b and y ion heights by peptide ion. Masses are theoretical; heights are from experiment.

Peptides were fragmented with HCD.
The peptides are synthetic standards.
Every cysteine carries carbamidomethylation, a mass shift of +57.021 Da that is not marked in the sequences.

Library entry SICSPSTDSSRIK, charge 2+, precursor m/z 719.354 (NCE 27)
201.12 27 b2
361.15 27 b3
448.19 13 b4
495.76 27 y9²⁺
539.28 13 y10²⁺
590.36 13 y5
619.30 100 y11²⁺
893.47 7 y8
990.52 93 y9
1077.55 47 y10
1237.58 27 y11

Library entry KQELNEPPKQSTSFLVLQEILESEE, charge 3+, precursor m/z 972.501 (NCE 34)
148.06 70 y1
257.16 11 b2
277.10 23 y2
364.14 46 y3
386.20 14 b3
493.18 15 y4
499.29 17 b4
596.82 3 b10²⁺
606.26 19 y5
613.33 22 b5
640.34 4 b11²⁺
690.86 4 b12²⁺
719.35 4 y6
734.38 8 b13²⁺
742.37 100 b6
807.91 36 b14²⁺
839.43 14 b7
848.39 3 y7
864.45 68 b15²⁺
913.99 91 b16²⁺
936.48 3 b8
970.53 39 b17²⁺
1034.56 22 b18²⁺
1064.57 6 b9
1099.08 38 b19²⁺
1155.62 7 b20²⁺
1192.63 3 b10

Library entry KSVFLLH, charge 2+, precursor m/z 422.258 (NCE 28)
156.08 100 y1
216.13 5 b2
269.16 28 y2
315.20 4 b3
382.24 10 y3
462.27 2 b4
529.31 21 y4
575.36 10 b5
628.38 22 y5
688.44 14 b6
715.41 53 y6